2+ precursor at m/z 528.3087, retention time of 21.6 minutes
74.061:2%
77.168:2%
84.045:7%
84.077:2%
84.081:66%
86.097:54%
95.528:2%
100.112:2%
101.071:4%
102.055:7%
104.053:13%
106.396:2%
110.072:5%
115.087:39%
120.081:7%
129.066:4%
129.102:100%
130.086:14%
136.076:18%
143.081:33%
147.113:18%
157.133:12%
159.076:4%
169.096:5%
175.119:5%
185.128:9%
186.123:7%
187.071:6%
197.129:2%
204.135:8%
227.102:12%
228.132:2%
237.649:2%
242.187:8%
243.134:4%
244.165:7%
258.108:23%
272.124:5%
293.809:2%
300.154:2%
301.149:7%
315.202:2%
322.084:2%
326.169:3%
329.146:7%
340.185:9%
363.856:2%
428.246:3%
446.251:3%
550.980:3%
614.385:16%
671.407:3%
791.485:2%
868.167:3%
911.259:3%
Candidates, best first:
1) AAELLKDAPK (85%)
PTMs: none | Chemical formula: C47H82N12O15 | Theoretical neutral mass: 1054.6023 Da | Error: +0.6 ppm | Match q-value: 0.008 | Neutral mass: 1054.603 Da | Order not shown by the fragments: L5-D7
Identified fragments: immonium E-H2O (84.045), immonium K-NH3 (84.081), immonium L/I (86.097), immonium E (102.055), a2 (115.087), y1-H2O (129.102), y1-NH3 (130.086), b2 (143.081), y1 (147.113), y2 (244.165), b3 (272.124), y3 (315.202), b9-H2O++ (446.251), y6 (671.407)

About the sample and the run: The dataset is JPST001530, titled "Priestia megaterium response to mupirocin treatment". The specimen is from Priestia megaterium NBRC 15308 = ATCC 14581. Conditions of this sample: strain: NBRC 15308 (ATCC 14581). Enzyme used for proteolysis: trypsin. Instrument for these spectra: Q Exactive.